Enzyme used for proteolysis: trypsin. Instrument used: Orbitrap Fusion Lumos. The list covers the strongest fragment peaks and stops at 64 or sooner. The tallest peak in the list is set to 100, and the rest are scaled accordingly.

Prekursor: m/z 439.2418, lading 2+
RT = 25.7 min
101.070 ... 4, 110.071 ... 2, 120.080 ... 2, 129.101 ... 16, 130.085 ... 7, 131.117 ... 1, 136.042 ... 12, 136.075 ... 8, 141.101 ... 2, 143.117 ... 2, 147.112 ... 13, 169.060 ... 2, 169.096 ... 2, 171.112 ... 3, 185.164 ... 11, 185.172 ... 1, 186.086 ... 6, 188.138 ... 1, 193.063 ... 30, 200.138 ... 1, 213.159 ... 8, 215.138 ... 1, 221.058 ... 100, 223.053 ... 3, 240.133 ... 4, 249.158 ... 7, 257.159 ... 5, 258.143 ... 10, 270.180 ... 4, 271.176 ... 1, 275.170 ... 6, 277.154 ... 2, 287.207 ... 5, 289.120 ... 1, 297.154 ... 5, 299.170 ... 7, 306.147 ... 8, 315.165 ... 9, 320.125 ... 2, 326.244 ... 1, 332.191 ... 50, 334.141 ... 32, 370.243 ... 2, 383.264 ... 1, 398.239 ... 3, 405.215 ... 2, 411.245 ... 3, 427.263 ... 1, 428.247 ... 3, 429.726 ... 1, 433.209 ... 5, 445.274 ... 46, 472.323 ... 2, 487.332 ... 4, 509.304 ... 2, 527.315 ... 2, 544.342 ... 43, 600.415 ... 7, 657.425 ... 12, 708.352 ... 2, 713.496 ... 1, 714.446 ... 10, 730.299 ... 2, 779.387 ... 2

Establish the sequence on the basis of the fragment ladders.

The precursor has m/z 439.2418 and charge 2+, which gives a neutral mass of 876.469 Da.

y ladder from the C-terminus, baseline water + proton = 19.018:
y1 147.112: +128.094 = K
y2 275.170: +128.058 = Q
y3 332.191: +57.021 = G
y4 445.274: +113.083 = L/I
y5 544.342: +99.068 = V
y6 657.425: +113.083 = L/I
y7 714.446: +57.021 = G
From the final y ion to the full peptide (MH+): 163.03 = M(+31.99)

b ladder, read from the N-terminal end, beginning with a proton (1.007):
b ion 221.058: +220.051 = a gap that this step does not resolve
b ion 334.141: +113.083 = L/I
b ion 433.209: +99.068 = V

So the match is M[Dioxidation]GLVIGQK, and its mass works out to 876.474 Da. Telling L from I takes more than these masses.

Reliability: 0.90
Fragment ions:
101.070	Imm-Q
129.101	y(1)-H2O
130.085	y(1)-NH3
136.042	a(1)
143.117	internal GL-CO
147.112	y(1)
171.112	internal GL
185.164	internal LV-CO
186.086	internal GQ
193.063	a(2)
213.159	internal LV
221.058	b(2)
257.159	y(2)-H2O
258.143	y(2)-NH3
270.180	internal GLV
275.170	y(2)
299.170	internal IGQ
306.147	a(3)
315.165	y(3)-NH3
326.244	internal LVI
332.191	y(3)
334.141	b(3)
383.264	internal GLVI
398.239	internal VIGQ
405.215	a(4)
427.263	y(4)-H2O
428.247	y(4)-NH3
433.209	b(4)
445.274	y(4)
527.315	y(5)-NH3
544.342	y(5)
657.425	y(6)
714.446	y(7)